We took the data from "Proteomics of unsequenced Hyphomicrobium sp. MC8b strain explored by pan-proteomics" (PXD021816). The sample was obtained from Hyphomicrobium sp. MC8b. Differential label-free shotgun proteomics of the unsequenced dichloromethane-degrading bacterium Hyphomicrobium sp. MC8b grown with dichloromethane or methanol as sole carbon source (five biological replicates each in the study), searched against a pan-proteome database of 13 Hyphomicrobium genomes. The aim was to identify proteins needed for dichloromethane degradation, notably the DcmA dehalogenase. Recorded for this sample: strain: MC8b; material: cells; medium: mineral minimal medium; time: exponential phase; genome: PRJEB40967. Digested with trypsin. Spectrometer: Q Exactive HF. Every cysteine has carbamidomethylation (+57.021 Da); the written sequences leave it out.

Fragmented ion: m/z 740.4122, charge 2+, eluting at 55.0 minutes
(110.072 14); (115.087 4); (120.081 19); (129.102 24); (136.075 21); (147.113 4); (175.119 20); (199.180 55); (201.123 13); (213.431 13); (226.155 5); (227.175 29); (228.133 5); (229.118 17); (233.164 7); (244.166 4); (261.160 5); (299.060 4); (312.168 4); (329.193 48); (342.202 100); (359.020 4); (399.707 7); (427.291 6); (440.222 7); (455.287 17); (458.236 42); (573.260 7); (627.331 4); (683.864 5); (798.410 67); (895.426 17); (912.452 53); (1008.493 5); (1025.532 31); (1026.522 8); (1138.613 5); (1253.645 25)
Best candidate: LIDLLNPKDEPGR
Estimated probability: 50%
Not ruled out: LIDILNPKDEPGR (prob. 50%)
I/L variants: identical fragment masses.
Observed mass: 1478.810 Da
Peak identities for the leading candidate: 175.119 is y1, 199.180 is a2, 201.123 is internal-ID-28, 226.155 is internal-PK, 227.175 is b2, 228.133 is internal-LN, 229.118 is internal-ID, 312.168 is y3-17, 329.193 is y3, 342.202 is b3, 399.707 is y7^2, 427.291 is a4, 440.222 is y4-18, 455.287 is b4, 458.236 is y4, 573.260 is y5, 627.331 is y11^2, 683.864 is y12^2, 798.410 is y7, 895.426 is y8-17, 912.452 is y8, 1025.532 is y9, 1138.613 is y10, 1253.645 is y11